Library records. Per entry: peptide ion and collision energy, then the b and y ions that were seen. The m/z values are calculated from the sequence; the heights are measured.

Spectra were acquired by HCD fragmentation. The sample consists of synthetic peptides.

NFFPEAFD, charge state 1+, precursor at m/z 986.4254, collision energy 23
262.119|0.050 b_2
352.150|0.020 y_3
409.187|0.120 b_3
506.240|0.020 b_4
578.246|1.000 y_5
635.282|0.030 b_5
706.320|0.170 b_6
725.314|0.230 y_6
853.388|0.130 b_7

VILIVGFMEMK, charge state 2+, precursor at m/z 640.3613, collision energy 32
147.113|0.150 y_1
213.160|1.000 b_2
278.153|0.150 y_2
326.244|0.710 b_3
407.196|0.090 y_3
439.328|0.170 b_4
538.236|0.120 y_4
685.305|0.120 y_5
742.326|0.710 y_6
841.395|0.970 y_7
954.479|0.480 y_8
1067.563|0.720 y_9

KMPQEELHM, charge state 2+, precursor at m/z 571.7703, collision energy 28
150.058|0.040 y_1
260.143|0.240 b_2
287.117|0.170 y_2
400.201|0.070 y_3
442.203|0.870 y_7++
497.245|0.240 b_8++
507.723|0.130 y_8++
529.244|0.040 y_4
614.297|0.010 b_5
658.286|0.070 y_5
743.339|0.030 b_6
786.345|0.040 y_6
856.423|0.140 b_7
883.398|1.000 y_7
993.482|0.010 b_8
1014.438|0.120 y_8

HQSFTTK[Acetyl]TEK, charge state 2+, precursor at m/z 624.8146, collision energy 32
147.113|0.170 y_1
266.125|0.800 b_2
276.155|0.100 y_2
353.157|0.080 b_3
377.203|0.230 y_3
487.241|0.030 b_8++
556.285|0.040 y_9++
601.273|0.040 b_5
648.356|0.170 y_5
702.321|0.050 b_6
749.404|0.180 y_6
872.426|0.070 b_7
896.472|0.180 y_7
973.474|0.040 b_8
983.504|1.000 y_8
1102.516|0.050 b_9
1111.563|0.360 y_9

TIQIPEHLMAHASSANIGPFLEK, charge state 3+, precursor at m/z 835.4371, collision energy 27
147.113|0.097 y_1
215.139|0.161 b_2
276.155|0.032 y_2
343.198|0.419 b_3
456.282|0.097 b_4
690.382|0.097 y_6
715.366|0.065 b_13++
721.375|0.097 y_14++
911.967|0.097 y_17++
1025.015|1.000 y_19++
1081.557|0.194 y_20++
1145.586|0.161 y_21++
1162.610|0.097 y_11
1233.647|0.065 y_12

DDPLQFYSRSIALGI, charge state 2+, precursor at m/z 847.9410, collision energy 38
132.102|0.200 y_1
189.123|0.580 y_2
231.061|0.220 b_2
302.207|0.100 y_3
328.114|1.000 b_3
441.198|0.320 b_4
569.257|0.160 b_5
716.325|0.170 b_6
816.494|0.370 y_8
979.557|0.750 y_9
1122.521|0.090 b_9
1126.625|0.980 y_10
1209.553|0.180 b_10
1254.684|0.630 y_11
1322.638|0.080 b_11
1367.768|0.120 y_12
1393.675|0.150 b_12

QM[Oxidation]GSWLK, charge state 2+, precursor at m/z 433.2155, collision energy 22
147.113|0.400 y_1
260.197|0.220 y_2
276.101|0.080 b_2
369.186|0.050 y_6++
446.276|0.200 y_3
533.308|0.110 y_4
590.330|1.000 y_5
606.234|0.020 b_5
719.318|0.030 b_6
737.365|0.060 y_6

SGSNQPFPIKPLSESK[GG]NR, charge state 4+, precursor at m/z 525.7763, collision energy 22
145.061|0.040 b_2
232.093|0.020 b_3
289.162|0.020 y_2
309.670|0.020 y_4++
461.597|0.080 y_11+++
474.194|0.160 b_5
522.775|0.020 y_8++
531.300|0.010 y_3
542.970|0.150 y_13+++
571.247|0.160 b_6
585.656|0.020 y_14+++
586.823|0.040 y_9++
618.332|0.040 y_4
623.671|0.020 y_15+++
643.365|0.020 y_10++
652.681|0.040 y_16+++
671.689|0.020 y_17+++
691.891|1.000 y_11++
765.425|0.040 y_12++
813.952|0.110 y_13++
1044.543|0.050 y_8

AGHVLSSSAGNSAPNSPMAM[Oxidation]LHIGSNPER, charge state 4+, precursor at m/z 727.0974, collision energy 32
129.066|0.050 b_2
175.119|0.200 y_1
266.125|0.210 b_3
365.193|0.160 b_4
401.214|0.070 y_3
434.220|0.050 b_10++
455.230|0.050 y_8++
478.277|0.130 b_5
491.241|0.080 b_11++
515.257|0.050 y_4
534.757|0.240 b_12++
565.309|0.110 b_6
589.615|0.270 y_16+++
602.289|0.040 y_5
613.294|0.090 y_17+++
620.809|0.060 y_11++
642.305|0.050 y_18+++
652.341|0.100 b_7
659.311|0.320 y_6
686.329|0.070 y_12++
719.339|0.030 b_16++
734.855|0.420 y_13++
739.373|0.100 b_8
772.395|0.200 y_7
778.371|0.310 y_14++
810.410|0.140 b_9
835.393|0.180 y_15++
867.432|0.190 b_10
883.919|1.000 y_16++
909.454|0.200 y_8
919.438|0.060 y_17++
962.954|0.110 y_18++
981.475|0.080 b_11
1022.538|0.090 y_9
1068.507|0.040 b_12
1139.544|0.090 b_13
1169.573|0.050 y_10